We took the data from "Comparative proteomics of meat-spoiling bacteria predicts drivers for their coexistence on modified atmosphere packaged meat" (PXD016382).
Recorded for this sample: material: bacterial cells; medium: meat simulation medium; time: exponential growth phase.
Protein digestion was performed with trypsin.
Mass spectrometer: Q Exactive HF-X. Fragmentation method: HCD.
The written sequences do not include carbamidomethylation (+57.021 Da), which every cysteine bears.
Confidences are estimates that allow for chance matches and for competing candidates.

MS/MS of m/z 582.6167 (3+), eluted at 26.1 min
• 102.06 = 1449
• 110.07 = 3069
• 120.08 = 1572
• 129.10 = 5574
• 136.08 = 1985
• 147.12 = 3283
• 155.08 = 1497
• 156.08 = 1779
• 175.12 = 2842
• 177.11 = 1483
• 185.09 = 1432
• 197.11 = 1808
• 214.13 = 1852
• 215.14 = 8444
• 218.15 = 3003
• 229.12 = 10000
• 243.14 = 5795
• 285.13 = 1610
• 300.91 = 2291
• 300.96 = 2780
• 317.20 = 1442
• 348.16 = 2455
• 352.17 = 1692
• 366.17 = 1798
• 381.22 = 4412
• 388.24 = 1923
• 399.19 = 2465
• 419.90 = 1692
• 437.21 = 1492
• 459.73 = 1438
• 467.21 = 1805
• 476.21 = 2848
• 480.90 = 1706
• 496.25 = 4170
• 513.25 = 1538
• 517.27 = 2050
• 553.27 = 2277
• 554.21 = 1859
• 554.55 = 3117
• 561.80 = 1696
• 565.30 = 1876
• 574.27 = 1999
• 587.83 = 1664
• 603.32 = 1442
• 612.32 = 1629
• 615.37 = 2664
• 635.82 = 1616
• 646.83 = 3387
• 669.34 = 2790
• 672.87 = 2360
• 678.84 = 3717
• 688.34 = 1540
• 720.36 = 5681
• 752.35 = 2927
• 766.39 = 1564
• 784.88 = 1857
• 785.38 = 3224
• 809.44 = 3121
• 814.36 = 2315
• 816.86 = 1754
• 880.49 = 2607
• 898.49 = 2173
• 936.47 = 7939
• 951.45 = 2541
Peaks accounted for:
175.12 → y1
317.20 → y3
388.24 → y4
615.37 → y6
809.44 → y8
880.49 → y9
561.80 → y11^2+
678.84 → y13^2+
752.35 → y14^2+
243.14 → b2
646.83 → y13-64^2+
720.36 → y14-64^2+
215.14 → a2
102.06 → immonium E
110.07 → immonium H
Assignment: IEM[+15.9949]SM[+15.9949]NQAGHNIAAAR 99%
Formula: C69H116N24O25S2; Calculated monoisotopic mass: 1744.7985 Da; Error: +17.0 ppm; Explained intensity: 30%; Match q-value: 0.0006